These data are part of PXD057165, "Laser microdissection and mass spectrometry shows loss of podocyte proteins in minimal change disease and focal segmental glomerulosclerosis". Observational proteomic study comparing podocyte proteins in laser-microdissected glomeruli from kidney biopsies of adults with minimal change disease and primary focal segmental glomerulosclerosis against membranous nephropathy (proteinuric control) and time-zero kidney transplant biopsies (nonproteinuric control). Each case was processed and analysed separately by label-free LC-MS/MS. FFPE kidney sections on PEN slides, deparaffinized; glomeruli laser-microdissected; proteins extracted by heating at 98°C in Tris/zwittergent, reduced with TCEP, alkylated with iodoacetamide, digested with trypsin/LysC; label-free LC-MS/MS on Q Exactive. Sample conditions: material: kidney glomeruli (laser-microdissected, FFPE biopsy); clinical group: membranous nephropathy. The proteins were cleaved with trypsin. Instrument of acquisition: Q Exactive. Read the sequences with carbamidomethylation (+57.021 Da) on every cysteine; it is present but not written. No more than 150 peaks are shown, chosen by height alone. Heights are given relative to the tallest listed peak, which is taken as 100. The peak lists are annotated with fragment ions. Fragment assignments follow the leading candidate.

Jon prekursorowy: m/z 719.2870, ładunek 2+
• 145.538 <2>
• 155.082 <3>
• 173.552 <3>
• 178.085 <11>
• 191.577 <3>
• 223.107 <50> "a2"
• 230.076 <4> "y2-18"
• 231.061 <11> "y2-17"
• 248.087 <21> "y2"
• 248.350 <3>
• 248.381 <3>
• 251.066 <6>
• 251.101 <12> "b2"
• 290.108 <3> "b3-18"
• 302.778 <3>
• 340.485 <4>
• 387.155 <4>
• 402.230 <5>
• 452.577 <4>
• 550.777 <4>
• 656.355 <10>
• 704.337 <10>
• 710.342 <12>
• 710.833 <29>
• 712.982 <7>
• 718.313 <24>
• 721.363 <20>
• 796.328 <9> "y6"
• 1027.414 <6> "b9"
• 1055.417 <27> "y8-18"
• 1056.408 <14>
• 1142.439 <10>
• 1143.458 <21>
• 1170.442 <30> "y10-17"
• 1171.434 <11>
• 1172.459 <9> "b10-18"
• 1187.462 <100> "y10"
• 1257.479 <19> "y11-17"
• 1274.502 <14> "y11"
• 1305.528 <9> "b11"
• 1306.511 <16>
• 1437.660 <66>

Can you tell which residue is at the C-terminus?
Asparagine (N)

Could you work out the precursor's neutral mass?
1436.559 Da, the result of (m/z minus 1.00728) times 2.

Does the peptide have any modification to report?
No modification to report.

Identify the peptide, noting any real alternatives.
1. YSGGNYRDNYDN 0.99

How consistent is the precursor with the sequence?
That is an error of +0.1 ppm, since the calculated m/z is 719.2869.

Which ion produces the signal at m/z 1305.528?
The m/z 1305.528 peak is b11, meaning the first 11 residues (YSGGNYRDNYD), charge 1+.

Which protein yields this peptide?
RNA-binding protein 3 (RBM3, P98179), residues 146 to 157.

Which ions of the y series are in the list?
y2, y6, y10 and y11.